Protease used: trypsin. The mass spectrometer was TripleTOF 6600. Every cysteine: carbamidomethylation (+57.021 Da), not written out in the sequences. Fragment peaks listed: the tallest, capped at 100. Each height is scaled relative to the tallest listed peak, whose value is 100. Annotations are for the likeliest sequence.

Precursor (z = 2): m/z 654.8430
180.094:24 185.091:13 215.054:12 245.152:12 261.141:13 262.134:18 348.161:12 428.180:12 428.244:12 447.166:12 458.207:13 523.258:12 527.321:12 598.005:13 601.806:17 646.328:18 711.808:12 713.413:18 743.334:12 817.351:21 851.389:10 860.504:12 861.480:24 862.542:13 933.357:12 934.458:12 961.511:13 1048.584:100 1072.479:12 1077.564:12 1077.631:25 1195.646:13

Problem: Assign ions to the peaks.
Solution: 428.24 y4 | 527.32 y5 +V | 713.41 y7 +SV | 860.50 y8 +F | 961.51 y9 +T | 1048.58 y10 +S | 1195.65 y11 +M(+15.99) | 348.16 b3 +IM(+15.99)S | 646.33 precursor-NH3 2+

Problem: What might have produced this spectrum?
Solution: IM(+15.99)STFSVVPSPK
Estimated confidence: 99%

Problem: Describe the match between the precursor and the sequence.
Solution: The error is -6.2 ppm, given a calculated m/z of 654.8470.

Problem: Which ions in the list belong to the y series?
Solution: y4, y5, y7, y8, y9, y10 and y11.